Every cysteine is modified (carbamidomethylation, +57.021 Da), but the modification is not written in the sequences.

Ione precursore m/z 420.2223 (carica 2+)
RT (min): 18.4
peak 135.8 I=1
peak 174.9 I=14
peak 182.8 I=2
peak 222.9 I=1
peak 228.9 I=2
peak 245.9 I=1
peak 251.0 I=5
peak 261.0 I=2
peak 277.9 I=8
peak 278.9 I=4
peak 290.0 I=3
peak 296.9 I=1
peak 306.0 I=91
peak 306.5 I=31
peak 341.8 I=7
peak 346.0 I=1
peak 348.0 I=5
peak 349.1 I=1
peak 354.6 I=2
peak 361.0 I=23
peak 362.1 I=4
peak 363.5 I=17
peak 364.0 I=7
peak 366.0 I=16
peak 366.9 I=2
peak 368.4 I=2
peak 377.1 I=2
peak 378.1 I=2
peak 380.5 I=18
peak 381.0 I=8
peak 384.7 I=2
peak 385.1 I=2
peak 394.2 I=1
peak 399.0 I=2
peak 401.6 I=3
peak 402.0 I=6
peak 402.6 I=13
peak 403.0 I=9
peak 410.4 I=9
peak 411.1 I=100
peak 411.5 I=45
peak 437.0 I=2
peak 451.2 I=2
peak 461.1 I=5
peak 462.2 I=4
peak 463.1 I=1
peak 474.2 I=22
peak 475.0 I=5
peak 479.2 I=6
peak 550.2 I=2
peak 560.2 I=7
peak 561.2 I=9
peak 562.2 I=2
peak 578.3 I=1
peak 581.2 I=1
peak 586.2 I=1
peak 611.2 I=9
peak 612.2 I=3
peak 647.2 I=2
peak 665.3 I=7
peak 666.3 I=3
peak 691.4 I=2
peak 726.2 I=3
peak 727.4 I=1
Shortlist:
* LDHLADR: 65%
* IDHIADR: 30%
I/L variants: identical fragment masses.
Fragment matches, assuming the first:
174.9: y1 +R
290.0: y2 +D
361.0: y3 +A
474.2: y4 +L
611.2: y5 +H
306.0: y5 2+
726.2: y6 +D
363.5: y6 2+
366.0: b3 +LDH
479.2: b4 +L
550.2: b5 +A
665.3: b6 +D
348.0: b3-H2O
461.1: b4-H2O
451.2: a4
411.1: parent-H2O 2+
362.1: y3 13C
366.9: b3 13C
475.0: y4 13C
612.2: y5 13C
666.3: b6 13C
727.4: y6 13C

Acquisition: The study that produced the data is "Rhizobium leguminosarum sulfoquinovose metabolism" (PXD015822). Taxonomy: Rhizobium cf. leguminosarum. Experimental condition: material: whole cell lysate; treatment: sulfoquinovose. Digestion was done with trypsin. The mass spectrometer used was LTQ Orbitrap Elite, with CID as the fragmentation method. Expect fragment mass errors of up to 0.5 m/z.